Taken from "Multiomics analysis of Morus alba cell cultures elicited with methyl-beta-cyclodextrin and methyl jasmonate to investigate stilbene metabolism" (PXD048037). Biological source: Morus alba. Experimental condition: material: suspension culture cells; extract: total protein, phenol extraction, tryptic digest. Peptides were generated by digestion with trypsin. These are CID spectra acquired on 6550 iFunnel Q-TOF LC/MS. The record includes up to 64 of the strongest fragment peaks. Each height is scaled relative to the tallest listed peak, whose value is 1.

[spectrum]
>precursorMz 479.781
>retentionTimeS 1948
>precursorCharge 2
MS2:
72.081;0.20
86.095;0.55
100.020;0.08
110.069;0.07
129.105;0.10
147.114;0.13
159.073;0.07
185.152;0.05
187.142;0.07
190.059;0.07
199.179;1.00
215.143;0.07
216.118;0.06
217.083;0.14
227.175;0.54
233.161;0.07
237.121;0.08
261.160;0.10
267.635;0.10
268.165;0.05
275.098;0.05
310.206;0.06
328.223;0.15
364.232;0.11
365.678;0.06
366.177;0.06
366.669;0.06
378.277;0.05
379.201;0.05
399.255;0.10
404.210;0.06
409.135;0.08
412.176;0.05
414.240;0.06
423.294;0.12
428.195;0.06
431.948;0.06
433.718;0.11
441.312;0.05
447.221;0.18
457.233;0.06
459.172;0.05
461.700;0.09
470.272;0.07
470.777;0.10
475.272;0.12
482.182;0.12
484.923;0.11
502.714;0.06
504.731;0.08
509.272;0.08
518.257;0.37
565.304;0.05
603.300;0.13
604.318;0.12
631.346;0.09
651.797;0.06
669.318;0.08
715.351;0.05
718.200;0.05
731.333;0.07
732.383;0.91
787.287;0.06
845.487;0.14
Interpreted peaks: 199.18 (a2), 732.38 (y7), 86.10 (immonium L/I), 227.18 (b2), 518.26 (y5), 447.22 (y4), 328.22 (b3), 845.49 (y8), 147.11 (y1), 423.29 (b4-H2O), 261.16 (y2), 470.78 (precursor-H2O²⁺), 631.35 (y6), 215.14 (int. IT), 414.24 (y8-H2O²⁺), 310.21 (b3-H2O), 441.31 (b4), 715.35 (y7-NH3)
Likeliest peptide: IITLAGENK
ID confidence: 99%
Modified residues: none | Formula: C42H75N11O14 | Calculated monoisotopic mass: 957.5495 Da | Explained intensity: 56% | Bonds covered: 7 of 8 | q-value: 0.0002 | Source protein: Uncharacterized protein (L484_023460, W9RNX6) | Protein positions: 356-364 | Neutral mass: 957.547 Da | Residues whose order the peaks leave open: G6-E7